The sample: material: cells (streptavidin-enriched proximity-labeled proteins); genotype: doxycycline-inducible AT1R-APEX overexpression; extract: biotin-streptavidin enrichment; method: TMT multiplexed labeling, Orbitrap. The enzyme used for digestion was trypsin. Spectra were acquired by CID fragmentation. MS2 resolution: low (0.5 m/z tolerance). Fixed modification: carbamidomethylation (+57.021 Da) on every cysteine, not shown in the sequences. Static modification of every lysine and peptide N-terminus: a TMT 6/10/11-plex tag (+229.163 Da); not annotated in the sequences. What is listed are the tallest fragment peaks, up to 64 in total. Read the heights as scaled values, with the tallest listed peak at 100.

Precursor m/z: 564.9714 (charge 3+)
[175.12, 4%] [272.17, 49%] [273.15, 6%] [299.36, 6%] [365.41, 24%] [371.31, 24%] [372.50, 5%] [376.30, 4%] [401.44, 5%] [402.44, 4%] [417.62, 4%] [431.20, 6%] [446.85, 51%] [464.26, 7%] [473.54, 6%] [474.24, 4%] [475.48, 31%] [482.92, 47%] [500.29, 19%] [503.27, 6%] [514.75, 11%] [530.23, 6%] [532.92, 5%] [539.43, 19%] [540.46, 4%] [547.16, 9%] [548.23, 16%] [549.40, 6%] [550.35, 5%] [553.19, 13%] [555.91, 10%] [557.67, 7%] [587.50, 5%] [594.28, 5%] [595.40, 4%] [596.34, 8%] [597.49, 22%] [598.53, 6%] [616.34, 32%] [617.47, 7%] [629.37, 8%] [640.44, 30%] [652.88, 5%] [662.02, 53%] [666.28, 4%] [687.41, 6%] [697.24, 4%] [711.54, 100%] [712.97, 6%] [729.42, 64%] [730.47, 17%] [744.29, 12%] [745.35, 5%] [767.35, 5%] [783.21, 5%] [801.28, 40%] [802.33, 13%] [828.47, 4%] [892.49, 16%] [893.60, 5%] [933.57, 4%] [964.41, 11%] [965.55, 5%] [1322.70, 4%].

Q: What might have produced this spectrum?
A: {"SISVLYGDEEVPR": "very high"}

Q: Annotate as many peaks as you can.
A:
| m/z | ion |
|---|---|
| 175.12 | y1 |
| 272.17 | y2 |
| 371.31 | y3 |
| 500.29 | y4 |
| 629.37 | y5 |
| 744.29 | y6 |
| 801.28 | y7 |
| 401.44 | y7++ |
| 964.41 | y8 |
| 482.92 | y8++ |
| 539.43 | y9++ |
| 616.34 | b4 |
| 729.42 | b5 |
| 365.41 | b5++ |
| 892.49 | b6 |
| 446.85 | b6++ |
| 475.48 | b7++ |
| 532.92 | b8++ |
| 597.49 | b9++ |
| 1322.70 | b10 |
| 662.02 | b10++ |
| 711.54 | b11++ |
| 530.23 | y9-H2O++ |
| 652.88 | b10-H2O++ |
| 372.50 | y3 13C |
| 617.47 | b4 13C |
| 730.47 | b5 13C |
| 745.35 | y6 13C |
| 802.33 | y7 13C |
| 893.60 | b6 13C |
| 965.55 | y8 13C |

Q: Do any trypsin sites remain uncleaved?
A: None were missed.

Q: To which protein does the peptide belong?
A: Filamin-A (FLNA, P21333), residues 1520 to 1532.

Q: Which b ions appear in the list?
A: b4, b5, b6, b7, b8, b9, b10 and b11.